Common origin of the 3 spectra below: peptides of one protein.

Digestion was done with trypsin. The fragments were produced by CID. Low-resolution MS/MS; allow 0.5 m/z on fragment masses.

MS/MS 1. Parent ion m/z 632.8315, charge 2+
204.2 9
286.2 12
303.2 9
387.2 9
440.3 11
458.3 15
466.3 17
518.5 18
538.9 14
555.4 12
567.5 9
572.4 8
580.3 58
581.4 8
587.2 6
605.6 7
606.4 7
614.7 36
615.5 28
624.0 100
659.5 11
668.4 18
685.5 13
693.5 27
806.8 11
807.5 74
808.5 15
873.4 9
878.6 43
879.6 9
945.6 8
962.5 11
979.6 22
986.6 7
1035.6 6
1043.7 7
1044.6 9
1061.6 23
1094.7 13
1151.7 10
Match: LGDTANINYVGK
Certainty: confident, 99%
Also possible: none
Fragment ions: 204.2 (y2), 303.2 (y3), 466.3 (y4), 580.3 (y5), 693.5 (y6), 807.5 (y7), 878.6 (y8), 979.6 (y9), 1094.7 (y10), 1151.7 (y11), 286.2 (b3), 387.2 (b4), 458.3 (b5), 572.4 (b6), 685.5 (b7), 962.5 (b9), 1061.6 (b10), 538.9 (y10-H2O^2), 567.5 (y11-H2O^2), 440.3 (b5-H2O), 555.4 (b6-NH3), 668.4 (b7-NH3), 945.6 (b9-NH3), 1043.7 (b10-H2O), 1044.6 (b10-NH3), 624.0 (precursor-H2O^2), 581.4 (y5 13C), 808.5 (y7 13C), 879.6 (y8 13C)

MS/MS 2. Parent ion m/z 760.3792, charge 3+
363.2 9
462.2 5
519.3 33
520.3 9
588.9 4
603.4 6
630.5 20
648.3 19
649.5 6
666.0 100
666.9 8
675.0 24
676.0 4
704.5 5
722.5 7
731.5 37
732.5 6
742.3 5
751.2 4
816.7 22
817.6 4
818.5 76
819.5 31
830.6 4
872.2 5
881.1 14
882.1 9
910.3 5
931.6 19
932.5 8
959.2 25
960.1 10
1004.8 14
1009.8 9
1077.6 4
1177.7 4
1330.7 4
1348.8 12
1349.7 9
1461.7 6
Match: ISAPAYTDEEVTALGIEGVTDK
Certainty: confident, 99%
Also possible: none
Fragment ions: 363.2 (y3), 462.2 (y4), 519.3 (y5), 648.3 (y6), 818.5 (y8), 931.6 (y9), 1004.8 (y19^2), 603.4 (b6), 704.5 (b7), 1077.6 (b10), 588.9 (b11^2), 1348.8 (b13), 675.0 (b13^2), 1461.7 (b14), 816.7 (b16^2), 881.1 (b17^2), 959.2 (b19^2), 1009.8 (b20^2), 630.5 (b12-H2O^2), 1330.7 (b13-H2O), 666.0 (b13-H2O^2), 872.2 (b17-H2O^2), 520.3 (y5 13C), 649.5 (y6 13C), 932.5 (y9 13C), 1349.7 (b13 13C)

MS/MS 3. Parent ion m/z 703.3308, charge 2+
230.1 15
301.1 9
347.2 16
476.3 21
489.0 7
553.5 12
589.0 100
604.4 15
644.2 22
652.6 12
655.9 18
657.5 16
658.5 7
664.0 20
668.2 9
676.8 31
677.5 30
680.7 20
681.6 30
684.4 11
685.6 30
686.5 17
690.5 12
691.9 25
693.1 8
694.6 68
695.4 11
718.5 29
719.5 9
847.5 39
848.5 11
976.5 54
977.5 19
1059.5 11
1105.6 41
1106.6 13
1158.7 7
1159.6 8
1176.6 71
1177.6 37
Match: TQAEEENKETAR
Certainty: confident, 99%
Also possible: none
Fragment ions: 347.2 (y3), 476.3 (y4), 604.4 (y5), 718.5 (y6), 847.5 (y7), 976.5 (y8), 489.0 (y8^2), 1105.6 (y9), 553.5 (y9^2), 1176.6 (y10), 589.0 (y10^2), 230.1 (b2), 301.1 (b3), 1059.5 (b9), 1158.7 (y10-H2O), 1159.6 (y10-NH3), 694.6 (precursor-H2O^2), 719.5 (y6 13C), 848.5 (y7 13C), 977.5 (y8 13C), 1106.6 (y9 13C), 1177.6 (y10 13C)

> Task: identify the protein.
peptidylprolyl isomerase (SAMN02745229_02858, A0A1M6A0D5, Butyrivibrio fibrisolvens).

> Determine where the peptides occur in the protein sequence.
LGDTANINYVGK (124-135), ISAPAYTDEEVTALGIEGVTDK (209-230), TQAEEENKETAR (243-254).

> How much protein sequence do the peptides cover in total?
46 of 432 residues, which is 11%.